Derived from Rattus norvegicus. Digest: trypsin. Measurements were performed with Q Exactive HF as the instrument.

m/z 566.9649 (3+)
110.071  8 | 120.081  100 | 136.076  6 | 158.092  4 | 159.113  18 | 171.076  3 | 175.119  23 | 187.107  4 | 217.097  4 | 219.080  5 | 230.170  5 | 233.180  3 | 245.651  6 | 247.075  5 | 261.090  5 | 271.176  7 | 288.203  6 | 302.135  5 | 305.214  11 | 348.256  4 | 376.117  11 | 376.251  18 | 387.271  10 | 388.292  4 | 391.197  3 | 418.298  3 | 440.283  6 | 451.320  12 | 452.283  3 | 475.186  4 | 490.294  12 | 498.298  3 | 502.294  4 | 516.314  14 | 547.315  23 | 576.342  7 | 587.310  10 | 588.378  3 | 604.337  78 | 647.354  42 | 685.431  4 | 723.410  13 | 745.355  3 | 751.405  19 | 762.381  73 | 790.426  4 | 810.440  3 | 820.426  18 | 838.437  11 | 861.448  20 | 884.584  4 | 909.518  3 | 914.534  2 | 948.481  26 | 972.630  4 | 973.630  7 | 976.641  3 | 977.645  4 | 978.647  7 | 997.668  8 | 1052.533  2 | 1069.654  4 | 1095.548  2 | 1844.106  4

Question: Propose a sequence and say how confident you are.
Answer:
* [TMTpro]-ANGGFSVDMEVLR | 99%

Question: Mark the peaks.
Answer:
120.081,F immonium
158.092,y1-NH3
159.113,int SV-CO
175.119,y1
187.107,int SV
219.080,int DM-CO
247.075,int DM
261.090,int ME
271.176,y2-NH3
288.203,y2
302.135,int SVD
305.214,whole tag
348.256,a1
376.117,int DME
376.251,b1
387.271,y3
391.197,int GFSV
475.186,int VDME
490.294,b2
498.298,y4-H2O
516.314,y4
547.315,b3
576.342,a4
587.310,b4-NH3
604.337,b4
647.354,y5
723.410,a5
745.355,y6-NH3
751.405,b5
762.381,y6
810.440,a6
820.426,b6-H2O
838.437,b6
861.448,y7
948.481,y8
1052.533,b8
1095.548,y9

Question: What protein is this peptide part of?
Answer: Synapsin-1 (Syn1, P09951), residues 157 to 169.

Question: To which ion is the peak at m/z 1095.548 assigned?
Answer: The annotation at m/z 1095.548 is y9, which stands for the last 9 residues (FSVDMEVLR), charge 1+.

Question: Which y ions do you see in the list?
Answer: y1, y2, y3, y4, y5, y6, y7, y8 and y9.